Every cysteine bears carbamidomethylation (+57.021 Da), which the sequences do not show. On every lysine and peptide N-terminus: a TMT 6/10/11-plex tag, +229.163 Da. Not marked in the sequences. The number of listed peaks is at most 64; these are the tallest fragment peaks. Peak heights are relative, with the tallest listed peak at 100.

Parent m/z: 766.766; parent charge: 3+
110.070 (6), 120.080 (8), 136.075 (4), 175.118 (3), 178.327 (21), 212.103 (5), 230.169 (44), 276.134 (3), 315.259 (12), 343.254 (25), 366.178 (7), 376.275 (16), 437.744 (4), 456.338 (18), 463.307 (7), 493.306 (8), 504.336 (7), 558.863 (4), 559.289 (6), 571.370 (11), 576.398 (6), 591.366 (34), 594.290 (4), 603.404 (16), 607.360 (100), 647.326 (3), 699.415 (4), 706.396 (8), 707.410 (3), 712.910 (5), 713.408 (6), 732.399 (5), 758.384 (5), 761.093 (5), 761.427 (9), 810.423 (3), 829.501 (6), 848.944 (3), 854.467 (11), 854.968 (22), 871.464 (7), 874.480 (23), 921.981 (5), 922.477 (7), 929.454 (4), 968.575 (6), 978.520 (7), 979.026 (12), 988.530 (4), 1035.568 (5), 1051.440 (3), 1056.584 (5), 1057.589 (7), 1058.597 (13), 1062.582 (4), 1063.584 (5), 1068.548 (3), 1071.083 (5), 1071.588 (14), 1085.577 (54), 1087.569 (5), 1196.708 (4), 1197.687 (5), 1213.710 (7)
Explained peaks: 607.360 -> b_8^2, 1085.577 -> y_8, 230.169 -> cleaved tag, 591.366 -> y_3, 343.254 -> b_1, 874.480 -> y_6, 854.968 -> b_13^2 13C, 456.338 -> b_2, 603.404 -> b_3, 376.275 -> y_1, 315.259 -> a_1, 979.026 -> y_15^2 13C, 854.467 -> b_13^2, 761.427 -> b_11^2, 120.080 -> imm F, 706.396 -> y_4, 493.306 -> b_6^2, 1213.710 -> b_8, 922.477 -> y_14^2 13C, 978.520 -> y_15^2, 504.336 -> y_2, 713.408 -> b_10^2 13C, 829.501 -> b_5, 968.575 -> b_6-NH3, 712.910 -> b_10^2, 921.981 -> y_14^2, 212.103 -> int PN, 761.093 -> precursor-NH3^3, 437.744 -> y_6^2, 988.530 -> y_7, 1068.548 -> y_8-NH3
Best candidate: LIFPERIDPNPADSQK
Match confidence: secure
Competing matches: none close
Chemical formula: C98[13C]8H170N24[15N]2O30 | Explained intensity: 72% | Cleavages seen: 13 of 15 | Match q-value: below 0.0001 | Protein match: TIP41-like protein (TIPRL, O75663) | Precursor neutral mass: 2297.276 Da

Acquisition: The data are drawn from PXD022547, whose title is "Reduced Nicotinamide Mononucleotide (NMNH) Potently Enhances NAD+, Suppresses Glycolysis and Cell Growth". The biological source of the sample is Homo sapiens. Sample conditions: material: cultured cells. Enzymatic digestion was performed using trypsin. Mass spectrometer Orbitrap Fusion Lumos, fragmentation HCD.